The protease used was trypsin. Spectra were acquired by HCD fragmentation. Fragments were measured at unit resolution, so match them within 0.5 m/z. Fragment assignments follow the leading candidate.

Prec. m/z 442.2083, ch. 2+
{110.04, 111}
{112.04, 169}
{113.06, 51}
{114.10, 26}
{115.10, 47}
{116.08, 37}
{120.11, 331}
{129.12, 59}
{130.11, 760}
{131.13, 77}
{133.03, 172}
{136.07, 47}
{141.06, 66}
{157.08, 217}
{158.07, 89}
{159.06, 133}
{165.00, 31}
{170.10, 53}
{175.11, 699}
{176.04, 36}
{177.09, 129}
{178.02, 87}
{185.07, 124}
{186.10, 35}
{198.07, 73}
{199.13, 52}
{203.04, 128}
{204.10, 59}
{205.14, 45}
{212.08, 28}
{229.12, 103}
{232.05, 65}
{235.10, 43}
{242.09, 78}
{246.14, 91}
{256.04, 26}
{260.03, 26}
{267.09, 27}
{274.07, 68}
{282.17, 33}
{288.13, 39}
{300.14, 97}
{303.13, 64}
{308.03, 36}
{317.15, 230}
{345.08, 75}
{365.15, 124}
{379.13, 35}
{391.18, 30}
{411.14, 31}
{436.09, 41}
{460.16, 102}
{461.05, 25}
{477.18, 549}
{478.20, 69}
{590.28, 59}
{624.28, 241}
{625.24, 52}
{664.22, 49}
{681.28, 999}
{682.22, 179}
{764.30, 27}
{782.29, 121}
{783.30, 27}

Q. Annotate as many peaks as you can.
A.
ion	m/z
imm(F)	120.11
y1-H2O	157.08
y1 or a2	175.11
b2-H2O	185.07
b2	203.04
y2-NH3	229.12
a3	232.05
b3-H2O	242.09
y2	246.14
b3	260.03
y3-NH3	300.14
y3	317.15
a4	379.13
y4-NH3	460.16
y4-NH3 13C	461.05
y4	477.18
y4 13C	478.20
y5	624.28
y5 13C	625.24
y6-NH3	664.22
y6	681.28
y6 13C	682.22
y7-H2O	764.30
y7	782.29
y7 13C	783.30

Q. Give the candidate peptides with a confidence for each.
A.
* TTGFC[+57.0215]AAR, probability 0.99

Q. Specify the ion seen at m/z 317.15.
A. The signal at m/z 317.15 corresponds to y3, namely the last 3 residues (AAR), charge 1+.

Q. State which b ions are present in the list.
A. b2 and b3.

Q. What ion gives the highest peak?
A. That's y6 at m/z 681.28, in other words the last 6 residues (GFCAAR), charge 1+.